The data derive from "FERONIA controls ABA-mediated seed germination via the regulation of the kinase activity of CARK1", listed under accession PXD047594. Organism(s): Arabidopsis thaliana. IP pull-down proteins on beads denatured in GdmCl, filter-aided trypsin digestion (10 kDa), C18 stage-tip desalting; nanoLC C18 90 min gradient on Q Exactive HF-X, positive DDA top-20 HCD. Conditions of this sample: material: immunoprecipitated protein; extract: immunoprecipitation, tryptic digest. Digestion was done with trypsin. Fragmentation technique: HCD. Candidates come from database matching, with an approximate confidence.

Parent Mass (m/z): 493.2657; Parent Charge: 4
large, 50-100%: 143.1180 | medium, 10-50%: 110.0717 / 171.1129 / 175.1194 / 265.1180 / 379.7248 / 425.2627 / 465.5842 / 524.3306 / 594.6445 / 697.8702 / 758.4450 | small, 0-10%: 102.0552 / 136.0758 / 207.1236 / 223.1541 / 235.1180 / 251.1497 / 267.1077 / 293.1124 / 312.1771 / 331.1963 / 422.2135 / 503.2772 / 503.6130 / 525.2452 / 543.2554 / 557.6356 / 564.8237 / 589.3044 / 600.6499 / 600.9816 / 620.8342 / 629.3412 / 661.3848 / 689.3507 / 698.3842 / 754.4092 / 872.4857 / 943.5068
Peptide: GLEYLHEK(cam)ANPHVIHR (85%)
Mods: carbamidomethylation on K8
Elemental formula: C88H136N28O24
Share of listed intensity explained: 92%
Neutral mass: 1969.034 Da
Stretches of unproven order: G1-L2
Fragment ions: 102.06: imm(E), 110.07: imm(H), 136.08: imm(Y), 143.12: a2, 171.11: b2, 175.12: y1, 207.12: int PH-CO, 223.15: int LH-CO, 235.12: int PH, 251.15: int LH, 265.12: int EY-CO, 267.11: int HE, 293.11: int EY, 312.18: y2, 331.20: y5^2, 379.72: y6^2, 425.26: y3, 465.58: y11^3, 503.28: y12^3, 503.61: y12^3 13C, 524.33: y4, 543.26: int EYLH, 557.64: y13^3, 564.82: y9^2, 600.65: y14^3, 600.98: y14^3 13C, 620.83: y10-NH3^2, 629.34: y10^2, 661.38: y5, 689.35: y11-NH3^2, 697.87: y11^2, 754.41: y12^2, 758.45: y6, 872.49: y7, 943.51: y8